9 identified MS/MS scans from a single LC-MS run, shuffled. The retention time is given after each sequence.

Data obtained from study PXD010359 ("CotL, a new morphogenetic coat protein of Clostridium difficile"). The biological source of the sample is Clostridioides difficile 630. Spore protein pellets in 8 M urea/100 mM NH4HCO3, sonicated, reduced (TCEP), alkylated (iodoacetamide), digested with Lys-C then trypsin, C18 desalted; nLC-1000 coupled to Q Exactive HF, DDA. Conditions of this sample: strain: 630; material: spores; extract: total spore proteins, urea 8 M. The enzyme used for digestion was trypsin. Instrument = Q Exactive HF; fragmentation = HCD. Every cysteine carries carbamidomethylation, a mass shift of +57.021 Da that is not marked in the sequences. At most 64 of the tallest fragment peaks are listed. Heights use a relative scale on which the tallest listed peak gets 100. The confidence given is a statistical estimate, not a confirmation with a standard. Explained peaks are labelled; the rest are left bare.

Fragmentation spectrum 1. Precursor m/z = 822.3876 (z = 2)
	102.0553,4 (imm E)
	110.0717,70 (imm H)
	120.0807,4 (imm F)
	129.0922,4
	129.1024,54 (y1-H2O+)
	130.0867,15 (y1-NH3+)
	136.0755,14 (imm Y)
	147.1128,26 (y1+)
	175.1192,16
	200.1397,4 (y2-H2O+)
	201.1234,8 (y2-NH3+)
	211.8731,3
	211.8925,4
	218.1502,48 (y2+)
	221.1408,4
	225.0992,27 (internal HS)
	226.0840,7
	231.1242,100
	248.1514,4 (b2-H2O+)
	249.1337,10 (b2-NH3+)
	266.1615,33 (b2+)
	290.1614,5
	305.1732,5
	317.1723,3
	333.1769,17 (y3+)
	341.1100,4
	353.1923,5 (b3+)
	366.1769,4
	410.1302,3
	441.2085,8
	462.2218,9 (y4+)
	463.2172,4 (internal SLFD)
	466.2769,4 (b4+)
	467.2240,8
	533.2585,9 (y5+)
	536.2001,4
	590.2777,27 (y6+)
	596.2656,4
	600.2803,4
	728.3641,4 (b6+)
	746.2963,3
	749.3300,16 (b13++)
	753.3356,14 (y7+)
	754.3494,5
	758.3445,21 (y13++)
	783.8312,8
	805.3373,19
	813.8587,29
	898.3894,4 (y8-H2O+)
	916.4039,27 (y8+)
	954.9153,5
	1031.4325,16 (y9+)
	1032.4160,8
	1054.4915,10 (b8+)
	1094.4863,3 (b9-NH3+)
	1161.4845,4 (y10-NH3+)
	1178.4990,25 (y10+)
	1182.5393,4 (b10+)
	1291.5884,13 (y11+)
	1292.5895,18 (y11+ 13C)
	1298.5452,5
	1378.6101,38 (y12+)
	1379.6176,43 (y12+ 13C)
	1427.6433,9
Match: KHSLFDYYGAEDAK (0.99)
RT (min): 43.8

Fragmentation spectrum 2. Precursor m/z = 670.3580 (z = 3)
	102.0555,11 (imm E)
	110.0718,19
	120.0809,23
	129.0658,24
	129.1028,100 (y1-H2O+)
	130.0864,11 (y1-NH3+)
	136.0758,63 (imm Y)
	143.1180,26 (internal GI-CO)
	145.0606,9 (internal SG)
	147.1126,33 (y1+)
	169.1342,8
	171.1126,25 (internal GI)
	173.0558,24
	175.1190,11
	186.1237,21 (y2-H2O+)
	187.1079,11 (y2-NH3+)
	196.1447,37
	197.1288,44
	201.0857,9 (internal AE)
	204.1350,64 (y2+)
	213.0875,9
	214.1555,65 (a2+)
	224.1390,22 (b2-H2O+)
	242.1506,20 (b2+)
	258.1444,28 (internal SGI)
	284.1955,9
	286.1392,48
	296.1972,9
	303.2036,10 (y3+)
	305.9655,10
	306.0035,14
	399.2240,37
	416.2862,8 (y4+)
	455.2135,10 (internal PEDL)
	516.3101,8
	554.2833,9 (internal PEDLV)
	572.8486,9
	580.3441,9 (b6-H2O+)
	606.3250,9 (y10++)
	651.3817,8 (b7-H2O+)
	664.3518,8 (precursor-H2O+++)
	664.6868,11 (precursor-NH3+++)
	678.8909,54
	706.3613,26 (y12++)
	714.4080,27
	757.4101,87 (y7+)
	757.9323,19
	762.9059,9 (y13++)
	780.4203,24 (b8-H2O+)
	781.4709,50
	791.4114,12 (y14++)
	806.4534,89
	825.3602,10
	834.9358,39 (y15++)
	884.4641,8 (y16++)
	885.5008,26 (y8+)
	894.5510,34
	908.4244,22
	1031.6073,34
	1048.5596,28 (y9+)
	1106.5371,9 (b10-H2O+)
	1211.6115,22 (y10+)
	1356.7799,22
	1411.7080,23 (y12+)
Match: QIVSGIAEYYKPEDLVGK (0.99)
RT (min): 71.0

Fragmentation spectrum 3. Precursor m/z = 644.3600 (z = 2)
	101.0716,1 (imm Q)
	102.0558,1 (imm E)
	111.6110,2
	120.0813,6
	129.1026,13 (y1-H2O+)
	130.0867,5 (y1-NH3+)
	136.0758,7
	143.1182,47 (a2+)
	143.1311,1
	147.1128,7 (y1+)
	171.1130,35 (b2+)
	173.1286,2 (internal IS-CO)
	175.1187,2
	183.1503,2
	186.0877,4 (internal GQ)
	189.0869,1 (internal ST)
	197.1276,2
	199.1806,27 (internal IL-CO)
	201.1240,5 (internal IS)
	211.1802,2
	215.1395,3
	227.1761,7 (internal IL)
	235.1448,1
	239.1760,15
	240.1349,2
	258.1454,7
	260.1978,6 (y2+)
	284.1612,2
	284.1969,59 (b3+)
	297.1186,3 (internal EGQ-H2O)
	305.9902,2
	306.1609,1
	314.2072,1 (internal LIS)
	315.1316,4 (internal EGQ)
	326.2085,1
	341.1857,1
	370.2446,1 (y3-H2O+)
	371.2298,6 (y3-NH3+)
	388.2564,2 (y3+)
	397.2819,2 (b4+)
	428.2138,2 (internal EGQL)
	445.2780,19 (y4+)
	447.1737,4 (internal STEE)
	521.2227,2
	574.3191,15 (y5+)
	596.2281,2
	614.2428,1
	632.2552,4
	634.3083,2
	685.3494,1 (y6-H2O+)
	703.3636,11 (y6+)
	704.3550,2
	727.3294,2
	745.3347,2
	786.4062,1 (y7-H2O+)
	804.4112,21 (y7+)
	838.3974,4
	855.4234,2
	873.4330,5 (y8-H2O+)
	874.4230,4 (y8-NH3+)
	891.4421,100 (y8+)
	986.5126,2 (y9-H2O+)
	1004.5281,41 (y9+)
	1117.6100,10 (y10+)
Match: GILISTEEGQLK (0.99)
RT (min): 56.3

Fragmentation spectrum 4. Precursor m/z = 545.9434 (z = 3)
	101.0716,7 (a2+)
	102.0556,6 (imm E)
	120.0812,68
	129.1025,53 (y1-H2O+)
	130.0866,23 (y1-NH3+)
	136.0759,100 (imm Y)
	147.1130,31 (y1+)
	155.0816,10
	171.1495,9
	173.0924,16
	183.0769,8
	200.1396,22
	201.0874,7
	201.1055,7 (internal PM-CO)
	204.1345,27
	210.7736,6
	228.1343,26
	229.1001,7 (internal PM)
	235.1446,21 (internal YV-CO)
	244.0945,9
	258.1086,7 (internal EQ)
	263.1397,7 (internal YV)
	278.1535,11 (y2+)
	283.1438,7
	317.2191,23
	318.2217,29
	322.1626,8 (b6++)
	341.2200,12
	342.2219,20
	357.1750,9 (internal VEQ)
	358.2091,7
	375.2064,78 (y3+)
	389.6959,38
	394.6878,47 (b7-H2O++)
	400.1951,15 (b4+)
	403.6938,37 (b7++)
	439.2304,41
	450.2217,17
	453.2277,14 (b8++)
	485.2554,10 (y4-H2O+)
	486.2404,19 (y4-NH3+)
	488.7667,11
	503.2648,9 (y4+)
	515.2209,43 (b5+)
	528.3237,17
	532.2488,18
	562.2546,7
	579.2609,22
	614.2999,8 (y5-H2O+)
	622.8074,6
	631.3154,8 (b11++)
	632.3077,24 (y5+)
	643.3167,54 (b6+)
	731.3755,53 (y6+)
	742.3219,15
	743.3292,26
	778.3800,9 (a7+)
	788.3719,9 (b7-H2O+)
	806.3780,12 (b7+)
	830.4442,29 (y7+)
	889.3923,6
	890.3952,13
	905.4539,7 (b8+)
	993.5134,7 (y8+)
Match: AGRDDKYVVEQPMK (0.99)
RT (min): 26.7

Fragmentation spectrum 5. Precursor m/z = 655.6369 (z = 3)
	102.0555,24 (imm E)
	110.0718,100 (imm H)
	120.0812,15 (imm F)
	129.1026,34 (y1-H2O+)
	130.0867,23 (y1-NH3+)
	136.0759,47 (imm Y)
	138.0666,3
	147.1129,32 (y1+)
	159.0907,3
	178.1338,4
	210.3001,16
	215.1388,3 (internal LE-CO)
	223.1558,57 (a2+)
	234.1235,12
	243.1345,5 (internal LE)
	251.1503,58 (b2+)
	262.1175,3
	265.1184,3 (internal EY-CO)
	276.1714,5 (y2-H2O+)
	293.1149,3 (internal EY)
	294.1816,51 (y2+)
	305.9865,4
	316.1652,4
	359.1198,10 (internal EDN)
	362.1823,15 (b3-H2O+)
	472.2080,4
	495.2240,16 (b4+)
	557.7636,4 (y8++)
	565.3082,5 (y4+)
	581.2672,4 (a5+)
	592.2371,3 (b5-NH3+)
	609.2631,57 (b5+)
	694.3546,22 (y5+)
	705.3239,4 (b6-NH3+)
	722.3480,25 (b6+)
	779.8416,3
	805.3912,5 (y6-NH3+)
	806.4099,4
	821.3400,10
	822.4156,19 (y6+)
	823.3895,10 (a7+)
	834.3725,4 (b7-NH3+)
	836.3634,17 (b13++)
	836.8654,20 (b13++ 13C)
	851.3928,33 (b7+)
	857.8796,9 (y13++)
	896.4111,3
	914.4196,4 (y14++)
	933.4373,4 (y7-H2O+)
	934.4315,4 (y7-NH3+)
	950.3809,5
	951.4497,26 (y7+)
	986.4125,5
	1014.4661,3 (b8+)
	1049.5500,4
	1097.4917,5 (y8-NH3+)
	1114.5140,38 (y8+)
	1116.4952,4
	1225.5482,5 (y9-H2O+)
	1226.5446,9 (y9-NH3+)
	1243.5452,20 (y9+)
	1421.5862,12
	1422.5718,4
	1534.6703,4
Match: HLEDNIEYEQERDFK (0.99)
RT (min): 37.9

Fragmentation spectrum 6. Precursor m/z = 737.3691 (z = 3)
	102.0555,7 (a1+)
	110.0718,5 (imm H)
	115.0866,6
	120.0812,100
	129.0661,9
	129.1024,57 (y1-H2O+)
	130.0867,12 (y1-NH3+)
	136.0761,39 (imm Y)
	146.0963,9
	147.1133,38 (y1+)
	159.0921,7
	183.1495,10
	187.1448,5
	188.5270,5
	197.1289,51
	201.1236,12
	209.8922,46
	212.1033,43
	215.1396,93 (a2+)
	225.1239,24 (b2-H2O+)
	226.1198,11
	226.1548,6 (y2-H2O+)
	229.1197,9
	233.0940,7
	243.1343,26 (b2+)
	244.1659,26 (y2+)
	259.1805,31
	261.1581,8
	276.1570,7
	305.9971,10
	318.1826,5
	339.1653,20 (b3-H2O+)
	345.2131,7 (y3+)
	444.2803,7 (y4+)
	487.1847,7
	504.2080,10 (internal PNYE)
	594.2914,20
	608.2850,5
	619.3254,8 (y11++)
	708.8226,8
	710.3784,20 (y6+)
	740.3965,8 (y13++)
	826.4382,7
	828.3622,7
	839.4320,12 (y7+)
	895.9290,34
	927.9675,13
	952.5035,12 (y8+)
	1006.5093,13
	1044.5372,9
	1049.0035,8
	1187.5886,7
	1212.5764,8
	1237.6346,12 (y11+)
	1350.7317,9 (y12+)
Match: EINPNYELGDIIEHEVTPK (0.99)
RT (min): 87.5

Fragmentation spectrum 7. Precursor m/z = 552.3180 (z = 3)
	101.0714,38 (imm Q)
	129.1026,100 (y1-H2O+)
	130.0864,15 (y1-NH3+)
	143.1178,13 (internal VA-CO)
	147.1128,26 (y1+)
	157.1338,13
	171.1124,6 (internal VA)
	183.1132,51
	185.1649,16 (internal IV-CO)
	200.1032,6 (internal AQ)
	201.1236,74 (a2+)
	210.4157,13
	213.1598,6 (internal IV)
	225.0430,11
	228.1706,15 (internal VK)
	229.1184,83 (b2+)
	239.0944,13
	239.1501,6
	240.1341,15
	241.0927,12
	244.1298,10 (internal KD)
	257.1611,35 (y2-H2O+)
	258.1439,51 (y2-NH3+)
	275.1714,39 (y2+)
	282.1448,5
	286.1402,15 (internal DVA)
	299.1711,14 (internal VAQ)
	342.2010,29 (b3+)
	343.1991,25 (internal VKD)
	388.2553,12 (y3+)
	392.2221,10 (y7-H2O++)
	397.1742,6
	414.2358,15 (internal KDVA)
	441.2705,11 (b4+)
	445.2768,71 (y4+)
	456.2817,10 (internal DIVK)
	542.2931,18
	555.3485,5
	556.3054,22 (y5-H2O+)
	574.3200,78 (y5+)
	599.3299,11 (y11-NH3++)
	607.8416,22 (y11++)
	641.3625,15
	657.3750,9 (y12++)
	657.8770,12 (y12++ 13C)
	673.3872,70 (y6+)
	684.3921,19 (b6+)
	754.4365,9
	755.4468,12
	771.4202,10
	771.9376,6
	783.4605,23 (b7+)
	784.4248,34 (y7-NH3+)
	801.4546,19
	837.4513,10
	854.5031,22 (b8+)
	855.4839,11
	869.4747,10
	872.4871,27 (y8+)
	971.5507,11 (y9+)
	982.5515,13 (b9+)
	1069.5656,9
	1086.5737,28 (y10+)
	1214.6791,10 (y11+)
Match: LDIVKDVAQVEGIQK (0.99)
RT (min): 69.0

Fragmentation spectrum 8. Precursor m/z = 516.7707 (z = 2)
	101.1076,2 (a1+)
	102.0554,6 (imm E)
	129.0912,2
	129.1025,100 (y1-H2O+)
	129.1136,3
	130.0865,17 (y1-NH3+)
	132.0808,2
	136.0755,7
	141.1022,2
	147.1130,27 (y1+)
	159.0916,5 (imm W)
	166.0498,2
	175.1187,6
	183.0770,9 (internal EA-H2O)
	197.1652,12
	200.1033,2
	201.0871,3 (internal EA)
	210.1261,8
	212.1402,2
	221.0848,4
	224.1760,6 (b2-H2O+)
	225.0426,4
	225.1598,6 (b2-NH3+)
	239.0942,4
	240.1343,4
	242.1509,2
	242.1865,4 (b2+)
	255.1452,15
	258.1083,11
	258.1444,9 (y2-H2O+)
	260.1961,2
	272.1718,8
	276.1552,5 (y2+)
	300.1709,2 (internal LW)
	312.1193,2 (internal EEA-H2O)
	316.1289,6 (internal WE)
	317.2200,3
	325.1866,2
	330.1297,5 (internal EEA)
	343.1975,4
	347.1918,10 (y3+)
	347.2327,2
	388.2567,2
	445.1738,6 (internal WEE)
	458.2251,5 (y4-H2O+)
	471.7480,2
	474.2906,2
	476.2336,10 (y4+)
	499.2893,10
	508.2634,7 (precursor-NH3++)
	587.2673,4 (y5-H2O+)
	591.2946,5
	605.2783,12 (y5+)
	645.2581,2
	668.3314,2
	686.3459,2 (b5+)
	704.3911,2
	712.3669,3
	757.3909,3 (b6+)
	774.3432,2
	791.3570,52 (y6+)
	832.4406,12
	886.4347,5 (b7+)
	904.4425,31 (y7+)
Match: KLWEEAEK (0.99)
RT (min): 25.1

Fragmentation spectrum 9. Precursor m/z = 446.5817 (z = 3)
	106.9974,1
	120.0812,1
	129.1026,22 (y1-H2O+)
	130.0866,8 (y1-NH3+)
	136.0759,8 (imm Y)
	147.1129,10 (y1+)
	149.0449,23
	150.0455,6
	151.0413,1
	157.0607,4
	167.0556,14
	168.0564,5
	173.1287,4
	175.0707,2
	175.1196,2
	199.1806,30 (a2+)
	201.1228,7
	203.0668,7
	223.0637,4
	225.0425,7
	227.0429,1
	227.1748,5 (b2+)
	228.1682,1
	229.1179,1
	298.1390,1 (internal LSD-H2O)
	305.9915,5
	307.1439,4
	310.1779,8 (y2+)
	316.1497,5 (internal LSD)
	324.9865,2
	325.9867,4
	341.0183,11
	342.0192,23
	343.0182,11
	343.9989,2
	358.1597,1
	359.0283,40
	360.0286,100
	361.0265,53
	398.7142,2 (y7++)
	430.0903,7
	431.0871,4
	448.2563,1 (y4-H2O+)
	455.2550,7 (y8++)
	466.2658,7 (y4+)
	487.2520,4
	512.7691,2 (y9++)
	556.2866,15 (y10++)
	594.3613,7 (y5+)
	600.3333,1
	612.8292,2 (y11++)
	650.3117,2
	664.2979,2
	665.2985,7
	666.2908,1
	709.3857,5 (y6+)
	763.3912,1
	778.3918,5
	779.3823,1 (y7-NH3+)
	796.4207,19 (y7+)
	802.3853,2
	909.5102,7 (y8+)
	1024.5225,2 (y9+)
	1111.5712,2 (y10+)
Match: LLSDLSDKGVYK (0.99)
RT (min): 44.0